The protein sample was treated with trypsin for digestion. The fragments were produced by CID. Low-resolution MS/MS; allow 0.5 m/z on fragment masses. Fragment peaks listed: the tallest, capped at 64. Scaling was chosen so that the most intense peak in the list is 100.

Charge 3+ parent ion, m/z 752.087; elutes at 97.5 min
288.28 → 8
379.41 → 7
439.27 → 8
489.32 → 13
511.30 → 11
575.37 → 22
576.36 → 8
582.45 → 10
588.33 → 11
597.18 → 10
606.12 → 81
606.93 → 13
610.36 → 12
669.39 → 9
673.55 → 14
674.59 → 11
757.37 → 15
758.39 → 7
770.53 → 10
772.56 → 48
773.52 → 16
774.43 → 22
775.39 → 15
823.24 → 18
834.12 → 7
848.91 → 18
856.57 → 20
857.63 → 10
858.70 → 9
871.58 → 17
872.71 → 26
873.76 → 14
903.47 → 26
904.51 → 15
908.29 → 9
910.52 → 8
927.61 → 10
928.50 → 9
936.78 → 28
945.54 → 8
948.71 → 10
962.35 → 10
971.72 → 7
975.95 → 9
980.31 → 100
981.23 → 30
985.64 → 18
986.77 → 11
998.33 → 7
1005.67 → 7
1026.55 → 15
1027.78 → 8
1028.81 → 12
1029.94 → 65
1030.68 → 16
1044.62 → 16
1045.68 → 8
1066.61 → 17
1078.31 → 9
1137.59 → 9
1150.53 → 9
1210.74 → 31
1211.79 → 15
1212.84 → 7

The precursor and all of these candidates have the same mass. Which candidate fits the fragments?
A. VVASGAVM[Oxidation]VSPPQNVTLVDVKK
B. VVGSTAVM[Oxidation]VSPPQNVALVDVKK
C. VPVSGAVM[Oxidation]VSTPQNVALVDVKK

The answer is VPVSGAVM[Oxidation]VSTPQNVALVDVKK, option C. Per candidate, the matched b and y ions number 5 for A, 10 for B and 19 for C.

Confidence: 99%
Ion assignments: 489.32 y(4)+; 588.33 y(5)+; 772.56 y(7)+; 871.58 y(8)+; 985.64 y(9)+; 1210.74 y(11)+; 606.12 y(11)++; 823.24 y(15)++; 872.71 y(16)++; 908.29 y(17)++; 936.78 y(18)++; 980.31 y(19)++; 1029.94 y(20)++; 1078.31 y(21)++; 511.30 b(6)+; 610.36 b(7)+; 757.37 b(8)+; 379.41 b(8)++; 856.57 b(9)+; 1044.62 b(11)+; 834.12 b(17)++; 1026.55 b(11)-H2O+; 758.39 b(8)+ 13C; 773.52 y(7)+ 13C; 857.63 b(9)+ 13C; 986.77 y(9)+ 13C; 1211.79 y(11)+ 13C